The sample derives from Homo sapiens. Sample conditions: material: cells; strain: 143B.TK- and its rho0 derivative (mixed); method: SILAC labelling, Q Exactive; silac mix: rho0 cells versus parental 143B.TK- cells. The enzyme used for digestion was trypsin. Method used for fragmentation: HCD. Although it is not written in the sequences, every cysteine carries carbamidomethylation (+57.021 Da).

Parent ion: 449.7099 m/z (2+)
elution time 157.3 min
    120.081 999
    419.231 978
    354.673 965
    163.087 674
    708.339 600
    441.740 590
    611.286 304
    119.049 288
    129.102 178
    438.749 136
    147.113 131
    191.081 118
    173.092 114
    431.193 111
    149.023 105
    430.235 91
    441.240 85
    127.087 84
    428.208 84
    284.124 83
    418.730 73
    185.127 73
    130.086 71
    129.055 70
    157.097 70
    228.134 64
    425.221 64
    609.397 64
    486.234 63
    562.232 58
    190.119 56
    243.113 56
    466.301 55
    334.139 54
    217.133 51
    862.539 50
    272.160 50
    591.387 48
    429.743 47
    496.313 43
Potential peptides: {"[Carbamyl]-FPGEFMK": 0.95}
Elemental formula: C42H59N9O11S
Theoretical neutral mass: 897.4055 Da
Mass error: -0.3 ppm
Share of listed intensity explained: 56%
Bond coverage: 4 of 6
Protein's organism: Homo sapiens
Observed mass: 897.405 Da
Order not shown by the fragments: G3-E4, F5-M6
Annotated peaks:
F immonium	120.081
y6++	354.673
a1	163.087
y6	708.339
y5	611.286
y1-H2O	129.102
y1	147.113
b1	191.081
int(PGEF)	431.193
int(PGE)	284.124
y1-NH3	130.086
y3	425.221
int(PGEFM)	562.232
int(GEF)	334.139